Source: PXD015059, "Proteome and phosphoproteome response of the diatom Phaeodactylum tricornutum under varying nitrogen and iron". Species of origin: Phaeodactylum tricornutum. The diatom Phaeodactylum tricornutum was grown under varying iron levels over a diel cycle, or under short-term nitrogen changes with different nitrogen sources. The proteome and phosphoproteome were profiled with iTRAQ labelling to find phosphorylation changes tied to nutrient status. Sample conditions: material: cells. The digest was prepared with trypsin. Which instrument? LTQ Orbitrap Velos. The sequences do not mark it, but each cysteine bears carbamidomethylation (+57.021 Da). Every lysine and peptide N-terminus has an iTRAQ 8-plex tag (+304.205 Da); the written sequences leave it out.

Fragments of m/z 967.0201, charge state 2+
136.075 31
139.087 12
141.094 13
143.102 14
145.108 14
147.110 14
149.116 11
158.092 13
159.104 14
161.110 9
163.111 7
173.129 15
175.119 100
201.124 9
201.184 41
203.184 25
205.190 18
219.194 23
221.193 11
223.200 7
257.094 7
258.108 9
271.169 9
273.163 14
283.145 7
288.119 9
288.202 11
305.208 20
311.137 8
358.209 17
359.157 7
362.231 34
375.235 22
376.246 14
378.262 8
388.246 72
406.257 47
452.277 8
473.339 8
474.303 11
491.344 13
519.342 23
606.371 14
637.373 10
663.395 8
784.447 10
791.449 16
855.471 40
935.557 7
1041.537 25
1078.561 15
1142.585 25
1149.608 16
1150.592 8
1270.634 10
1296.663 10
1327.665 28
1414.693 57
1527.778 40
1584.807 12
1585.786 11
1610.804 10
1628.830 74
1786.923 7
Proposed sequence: TLSGQTGEAFYVSIR, probability 0.99
Mods: only the fixed ones
Chemical formula: C79[13C]7H137N22[15N]O27
Theoretical neutral mass: 1932.0259 Da
Share of listed intensity explained: 61%
Bond coverage: 13 of 14
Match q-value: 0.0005
From protein: Methionine synthase (METH, B7GBG7)
Protein positions: 205-219
Measured neutral mass: 1932.026 Da
Order taken from the database: G7-E8
Peak assignments:
ion	m/z
immonium Y	136.08
y1-NH3	158.09
int LS-CO	173.13
y1	175.12
int LS	201.12
int GEA	258.11
int FY-CO	283.15
int TGE	288.12
y2	288.20
int FY	311.14
y3-NH3	358.21
int TGEA	359.16
y3	375.24
a1	378.26
b1	406.26
y4	474.30
a2	491.34
b2	519.34
b3	606.37
y5	637.37
b4	663.40
y6	784.45
b5	791.45
y7	855.47
y9	1041.54
b8	1078.56
y10	1142.59
b9	1149.61
y11	1270.63
b10	1296.66
y12	1327.67
y13	1414.69
y14	1527.78
b13-NH3	1628.83